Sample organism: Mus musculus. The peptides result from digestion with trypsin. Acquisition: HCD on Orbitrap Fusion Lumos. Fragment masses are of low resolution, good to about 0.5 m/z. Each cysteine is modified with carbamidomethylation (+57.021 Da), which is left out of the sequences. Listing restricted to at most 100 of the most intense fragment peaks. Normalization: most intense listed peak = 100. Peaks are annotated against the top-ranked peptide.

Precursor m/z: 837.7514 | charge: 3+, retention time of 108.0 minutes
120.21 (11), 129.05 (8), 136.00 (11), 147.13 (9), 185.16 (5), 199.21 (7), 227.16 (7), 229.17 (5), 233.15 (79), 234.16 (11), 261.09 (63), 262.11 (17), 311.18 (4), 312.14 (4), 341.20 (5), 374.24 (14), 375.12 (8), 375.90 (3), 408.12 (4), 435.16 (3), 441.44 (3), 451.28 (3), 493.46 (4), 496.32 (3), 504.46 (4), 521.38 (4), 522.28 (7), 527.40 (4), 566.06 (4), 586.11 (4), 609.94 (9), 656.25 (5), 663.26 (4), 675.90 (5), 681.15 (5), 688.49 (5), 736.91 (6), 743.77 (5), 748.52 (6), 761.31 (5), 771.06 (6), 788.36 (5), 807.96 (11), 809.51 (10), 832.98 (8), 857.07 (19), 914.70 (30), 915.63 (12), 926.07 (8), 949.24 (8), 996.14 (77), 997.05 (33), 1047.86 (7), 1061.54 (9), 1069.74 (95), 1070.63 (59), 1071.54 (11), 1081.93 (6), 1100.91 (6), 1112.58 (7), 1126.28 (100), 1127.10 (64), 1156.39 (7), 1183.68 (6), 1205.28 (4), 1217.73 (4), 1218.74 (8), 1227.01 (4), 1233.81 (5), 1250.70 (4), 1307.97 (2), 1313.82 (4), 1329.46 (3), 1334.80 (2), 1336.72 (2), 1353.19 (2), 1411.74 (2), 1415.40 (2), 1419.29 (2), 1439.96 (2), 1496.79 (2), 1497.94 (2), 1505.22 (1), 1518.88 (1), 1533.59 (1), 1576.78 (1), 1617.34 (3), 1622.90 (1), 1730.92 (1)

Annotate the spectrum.
y18++ at 1126.28, y17++ at 1069.74, a2 at 233.15, y16++ at 996.14, b2 at 261.09, y15++ at 914.70, y14++ at 857.07, y2 at 262.11, b3 at 374.24, Y immonium at 136.00, y10++ at 609.94, y1 at 147.13, y1-H2O at 129.05, y10 at 1218.74, y4 at 522.28, y6-H2O at 761.31, b4 at 521.38, y12 at 1496.79

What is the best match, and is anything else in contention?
{"FIIFYDSEYDIRGIQEFLDK": "firm"}

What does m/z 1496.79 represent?
That's y12 at m/z 1496.79, in other words the last 12 residues (YDIRGIQEFLDK), charge 1+.

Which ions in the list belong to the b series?
b2, b3 and b4.

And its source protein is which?
Glutamate receptor ionotropic, delta-2 (Grid2, Q61625), residues 168 to 187.